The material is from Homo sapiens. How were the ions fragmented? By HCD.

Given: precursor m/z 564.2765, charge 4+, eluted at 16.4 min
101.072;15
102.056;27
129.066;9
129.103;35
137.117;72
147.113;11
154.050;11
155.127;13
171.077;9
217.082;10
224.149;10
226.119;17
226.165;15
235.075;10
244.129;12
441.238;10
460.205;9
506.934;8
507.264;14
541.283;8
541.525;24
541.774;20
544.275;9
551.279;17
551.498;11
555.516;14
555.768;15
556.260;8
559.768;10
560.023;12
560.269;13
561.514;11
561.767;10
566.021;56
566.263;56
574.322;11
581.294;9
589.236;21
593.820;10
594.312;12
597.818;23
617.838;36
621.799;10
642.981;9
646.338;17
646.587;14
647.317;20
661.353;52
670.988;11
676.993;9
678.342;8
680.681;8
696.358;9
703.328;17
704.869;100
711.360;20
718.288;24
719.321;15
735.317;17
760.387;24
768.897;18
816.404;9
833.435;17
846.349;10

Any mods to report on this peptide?
Nope.

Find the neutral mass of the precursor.
The m/z less the proton mass (1.00728), all multiplied by 4, is 2253.077 Da.

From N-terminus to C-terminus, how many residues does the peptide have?
20 amino acid residues.

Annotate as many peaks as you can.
{"101.072": "immonium Q", "102.056": "immonium E", "129.103": "y1-H2O", "147.113": "y1", "226.119": "b2-H2O", "244.129": "b2", "441.238": "y12 3+", "460.205": "b4", "559.768": "prec-H2O 4+", "560.023": "prec-NH3 4+", "560.269": "prec-NH3 4+ iso1", "574.322": "y10 2+", "617.838": "y11 2+", "661.353": "y12 2+", "670.988": "y18 3+", "696.358": "y13-NH3 2+", "703.328": "b19 3+", "704.869": "y13 2+", "718.288": "b6", "760.387": "y14-NH3 2+", "768.897": "y14 2+", "816.404": "y7-NH3", "833.435": "y7", "846.349": "b7"}

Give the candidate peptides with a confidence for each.
DKSEEEQSSSSVKKDETNVK
ID confidence: 0.99
Not ruled out: none

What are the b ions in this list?
b2, b4, b6, b7 and b19.

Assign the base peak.
The signal at m/z 704.869 is annotated y13 2+: the last 13 residues (SSSSVKKDETNVK), charge 2+.